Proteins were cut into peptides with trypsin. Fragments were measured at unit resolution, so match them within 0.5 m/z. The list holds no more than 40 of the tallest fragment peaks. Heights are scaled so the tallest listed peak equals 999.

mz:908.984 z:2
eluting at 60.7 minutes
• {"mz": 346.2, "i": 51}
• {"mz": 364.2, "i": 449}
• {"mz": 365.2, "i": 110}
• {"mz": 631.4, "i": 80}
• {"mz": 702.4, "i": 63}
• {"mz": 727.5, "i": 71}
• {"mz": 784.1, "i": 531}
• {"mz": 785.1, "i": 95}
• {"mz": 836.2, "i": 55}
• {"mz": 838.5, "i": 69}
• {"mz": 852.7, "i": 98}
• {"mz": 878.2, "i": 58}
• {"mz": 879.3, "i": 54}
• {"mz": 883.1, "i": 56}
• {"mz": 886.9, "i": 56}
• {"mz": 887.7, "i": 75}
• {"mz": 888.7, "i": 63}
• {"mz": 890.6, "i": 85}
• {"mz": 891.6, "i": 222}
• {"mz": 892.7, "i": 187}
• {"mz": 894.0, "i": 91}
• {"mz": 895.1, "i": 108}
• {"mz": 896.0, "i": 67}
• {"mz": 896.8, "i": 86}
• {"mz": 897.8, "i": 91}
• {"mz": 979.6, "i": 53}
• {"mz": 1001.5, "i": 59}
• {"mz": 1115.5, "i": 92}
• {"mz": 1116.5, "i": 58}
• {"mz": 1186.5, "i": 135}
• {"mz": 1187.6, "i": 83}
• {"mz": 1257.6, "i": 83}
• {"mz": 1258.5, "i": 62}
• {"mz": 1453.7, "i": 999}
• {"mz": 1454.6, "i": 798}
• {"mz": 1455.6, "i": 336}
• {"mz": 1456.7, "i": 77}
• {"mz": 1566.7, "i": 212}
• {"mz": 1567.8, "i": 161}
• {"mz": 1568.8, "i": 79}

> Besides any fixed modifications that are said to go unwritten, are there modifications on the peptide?
None.

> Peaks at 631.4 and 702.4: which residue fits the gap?
A residue mass of 71.0, that of alanine (A), matches the observed gap of 71.0.

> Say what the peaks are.
m/z 838.5: y7
m/z 1001.5: y8 +Y
m/z 1115.5: y9 +N
m/z 1186.5: y10 +A
m/z 1257.6: y11 +A
m/z 1453.7: y13 +PV
m/z 727.5: y13^2
m/z 1566.7: y14 +L
m/z 784.1: y14^2
m/z 852.7: y15^2 +H
m/z 364.2: b3 +LHL
m/z 631.4: b6 +PVA
m/z 702.4: b7 +A
m/z 979.6: b9 +NY
m/z 346.2: b3-H2O
m/z 365.2: b3 13C
m/z 1116.5: y9 13C
m/z 1187.6: y10 13C
m/z 1258.5: y11 13C
m/z 1454.6: y13 13C
m/z 1567.8: y14 13C

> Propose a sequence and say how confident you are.
* LHLPVAANYSFEQLSK (confidence 0.99)

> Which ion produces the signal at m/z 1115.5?
Peak m/z 1115.5 -> y9: the last 9 residues (NYSFEQLSK), charge 1+.